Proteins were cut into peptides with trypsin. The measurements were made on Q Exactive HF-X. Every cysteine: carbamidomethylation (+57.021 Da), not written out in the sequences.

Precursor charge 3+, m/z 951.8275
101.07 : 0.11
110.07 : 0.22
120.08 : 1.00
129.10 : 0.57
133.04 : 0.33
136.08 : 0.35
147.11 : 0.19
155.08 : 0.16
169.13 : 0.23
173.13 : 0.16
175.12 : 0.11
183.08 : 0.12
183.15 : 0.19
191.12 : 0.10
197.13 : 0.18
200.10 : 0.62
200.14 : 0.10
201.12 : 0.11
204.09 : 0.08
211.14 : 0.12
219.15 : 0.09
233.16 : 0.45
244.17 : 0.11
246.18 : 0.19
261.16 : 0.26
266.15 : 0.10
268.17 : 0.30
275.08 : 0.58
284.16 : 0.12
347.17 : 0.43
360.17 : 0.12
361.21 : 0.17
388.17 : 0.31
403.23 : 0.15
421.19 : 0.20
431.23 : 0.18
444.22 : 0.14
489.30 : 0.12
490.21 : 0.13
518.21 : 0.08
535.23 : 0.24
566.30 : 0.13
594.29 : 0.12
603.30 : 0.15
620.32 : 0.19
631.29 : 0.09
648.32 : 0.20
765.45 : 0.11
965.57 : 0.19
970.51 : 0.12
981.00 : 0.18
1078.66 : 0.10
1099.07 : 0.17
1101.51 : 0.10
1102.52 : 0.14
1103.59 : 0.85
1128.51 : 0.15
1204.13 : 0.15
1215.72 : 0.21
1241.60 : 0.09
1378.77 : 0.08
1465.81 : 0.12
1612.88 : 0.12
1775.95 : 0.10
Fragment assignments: 147.11 [y1 +K], 246.18 [y2 +V], 361.21 [y3 +D], 489.30 [y4 +K], 765.45 [y6 +YL], 965.57 [y8 +TV], 1078.66 [y9 +I], 1215.72 [y10 +H], 1378.77 [y11 +Y], 1465.81 [y12 +S], 1612.88 [y13 +F], 1775.95 [y14 +Y], 1103.59 [y18²⁺], 261.16 [b2 +FL], 421.19 [b3 +C], 535.23 [b4 +N], 648.32 [b5 +I], 1241.60 [b10], 129.10 [y1-H2O], 518.21 [b4-NH3], 631.29 [b5-NH3], 233.16 [a2], 620.32 [a5], 155.08 [int PG], 173.13 [int TV-CO], 183.15 [int IP-CO], 201.12 [int TV], 211.14 [int IP], 268.17 [int IPG], 275.08 [int CN], 388.17 [int LCN], 431.23 [int PGLY], 594.29 [int PGLYY], 110.07 [imm. H], 120.08 [imm. F], 133.04 [imm. C(cam)], 136.08 [imm. Y]
Peptide: FLCNIPGLYYFSYHITVYLKDVK, 99%
Modified residues: only the fixed ones | Chemical formula: C139H201N29O34S | Intensity explained: 68% | Cleavages seen: 16 of 22 | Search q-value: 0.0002 | Neutral mass: 2852.461 Da | Residues whose order the peaks leave open: F1-L2, P6-Y9, T16-V17, Y18-L19